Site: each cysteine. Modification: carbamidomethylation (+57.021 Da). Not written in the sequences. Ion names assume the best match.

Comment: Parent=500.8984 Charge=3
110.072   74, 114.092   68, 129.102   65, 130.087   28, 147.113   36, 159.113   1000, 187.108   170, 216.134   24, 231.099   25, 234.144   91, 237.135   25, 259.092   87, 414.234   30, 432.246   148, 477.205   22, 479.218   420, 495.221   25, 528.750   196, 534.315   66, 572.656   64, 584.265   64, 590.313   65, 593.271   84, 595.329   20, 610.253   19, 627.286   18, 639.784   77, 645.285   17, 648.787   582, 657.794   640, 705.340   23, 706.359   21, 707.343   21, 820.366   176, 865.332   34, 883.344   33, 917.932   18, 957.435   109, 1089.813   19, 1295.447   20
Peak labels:
imm. H: 110.072
y1-H2O: 129.102
y1-NH3: 130.087
y1: 147.113
a2: 159.113
b2: 187.108
y2-H2O: 216.134
EE-CO internal: 231.099
y2: 234.144
VH internal: 237.135
EE internal: 259.092
y4-H2O: 414.234
y4: 432.246
y9++: 479.218
precursor-NH3+++: 495.221
y10++: 528.750
y11-H2O++: 584.265
y6: 590.313
y11++: 593.271
y12-H2O++: 648.787
y12++: 657.794
y7: 705.340
y8: 820.366
y9: 957.435
Assignment: SVEEVHDDGTPTSK - very high, 99%
PTMs: none
Share of listed intensity explained: 89%
Source protein: 26S proteasome non-ATPase regulatory subunit 7 (PSMD7, P51665)
Location: 140-153
Organism: Homo sapiens
Measured neutral mass: 1499.673 Da
Residues whose order the peaks leave open: S1-V2, G9-T10, P11-T12

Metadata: Sample species: Homo sapiens. MS/MS fragmentation: HCD.